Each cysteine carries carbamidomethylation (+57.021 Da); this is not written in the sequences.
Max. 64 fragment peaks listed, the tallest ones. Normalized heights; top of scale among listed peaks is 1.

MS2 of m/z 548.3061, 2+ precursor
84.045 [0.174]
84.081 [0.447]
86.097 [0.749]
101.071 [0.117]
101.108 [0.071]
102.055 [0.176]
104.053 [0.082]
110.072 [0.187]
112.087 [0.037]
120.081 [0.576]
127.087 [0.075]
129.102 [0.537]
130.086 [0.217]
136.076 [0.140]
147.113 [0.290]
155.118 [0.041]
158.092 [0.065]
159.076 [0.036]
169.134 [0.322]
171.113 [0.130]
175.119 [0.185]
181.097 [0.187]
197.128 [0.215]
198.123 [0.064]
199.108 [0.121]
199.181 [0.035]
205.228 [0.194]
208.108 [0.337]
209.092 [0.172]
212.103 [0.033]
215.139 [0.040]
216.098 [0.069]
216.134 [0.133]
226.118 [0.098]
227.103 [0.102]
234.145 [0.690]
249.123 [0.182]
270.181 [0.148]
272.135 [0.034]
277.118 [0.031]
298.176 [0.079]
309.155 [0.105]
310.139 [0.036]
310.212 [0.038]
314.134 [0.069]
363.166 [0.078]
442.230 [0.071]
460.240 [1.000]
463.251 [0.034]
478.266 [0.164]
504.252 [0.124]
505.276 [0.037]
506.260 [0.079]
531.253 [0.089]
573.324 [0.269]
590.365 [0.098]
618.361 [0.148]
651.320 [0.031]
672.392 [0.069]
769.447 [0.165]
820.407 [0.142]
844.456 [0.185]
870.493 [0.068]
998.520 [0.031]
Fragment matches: 147.113 [y1], 234.145 [y2], 460.240 [y4], 573.324 [y5], 672.392 [y6], 769.447 [y7], 870.493 [y8], 226.118 [b2], 129.102 [y1-H2O], 130.086 [y1-NH3], 216.134 [y2-H2O], 442.230 [y4-H2O], 208.108 [b2-H2O], 209.092 [b2-NH3], 309.155 [b3-H2O], 310.139 [b3-NH3], 505.276 [b5-H2O], 506.260 [b5-NH3], 618.361 [b6-H2O], 844.456 [b8-H2O], 101.071 [a1], 198.123 [a2], 169.134 [internal PV-CO], 171.113 [internal PT-CO], 181.097 [internal PT-H2O], 197.128 [internal PV], 199.108 [internal PT], 227.103 [internal PE], 298.176 [internal TPV], 310.212 [internal PVI], 314.134 [internal PES], 84.045 [immonium E-H2O], 84.081 [immonium K-NH3], 86.097 [immonium L/I], 101.108 [immonium K], 102.055 [immonium E]
Suggested sequence: QPTPVIPESK
Chance of being right: 0.99
Mods: none
Calculated monoisotopic mass: 1094.5972 Da
Mass error: +0.4 ppm
Explained intensity: 72%
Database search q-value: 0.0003
Precursor neutral mass: 1094.598 Da
Cleavage: one end was not made by the enzyme
Residues whose order the peaks leave open: Q1-P2, P7-E8

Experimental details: Digest: trypsin. MS instrument: Q Exactive.